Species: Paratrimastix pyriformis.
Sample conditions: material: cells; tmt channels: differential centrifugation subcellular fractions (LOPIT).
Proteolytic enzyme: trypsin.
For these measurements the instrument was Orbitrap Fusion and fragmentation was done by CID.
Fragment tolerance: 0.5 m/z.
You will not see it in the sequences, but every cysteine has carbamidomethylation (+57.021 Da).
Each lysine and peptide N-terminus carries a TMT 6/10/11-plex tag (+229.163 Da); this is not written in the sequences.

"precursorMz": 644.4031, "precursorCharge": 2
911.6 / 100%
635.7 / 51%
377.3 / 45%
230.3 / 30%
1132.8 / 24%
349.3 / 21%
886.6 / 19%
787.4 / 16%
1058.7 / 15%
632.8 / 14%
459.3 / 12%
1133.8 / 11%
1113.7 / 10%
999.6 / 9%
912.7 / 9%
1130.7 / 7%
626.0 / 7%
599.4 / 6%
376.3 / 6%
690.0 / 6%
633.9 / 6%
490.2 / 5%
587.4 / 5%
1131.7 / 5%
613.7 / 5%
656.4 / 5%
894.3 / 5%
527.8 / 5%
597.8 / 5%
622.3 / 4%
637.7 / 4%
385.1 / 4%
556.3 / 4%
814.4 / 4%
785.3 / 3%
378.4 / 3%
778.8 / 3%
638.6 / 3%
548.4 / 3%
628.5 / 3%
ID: FPLSLVLNR - confident
Modified residues: only the fixed ones; Monoisotopic mass: 1286.7913 Da; Precursor mass error: +0.2 ppm; Backbone bonds with an ion: 7 of 8; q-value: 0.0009; Protein's organism: Paratrimastix pyriformis; Order taken from the database: S4-L5
Annotation: 814.4 (y7), 911.6 (y8), 377.3 (b1), 587.4 (b3), 787.4 (b5), 886.6 (b6), 999.6 (b7), 1113.7 (b8), 385.1 (y3-NH3), 656.4 (b4-H2O), 349.3 (a1), 635.7 (prec-H2O++), 378.4 (b1 iso1), 912.7 (y8 iso1)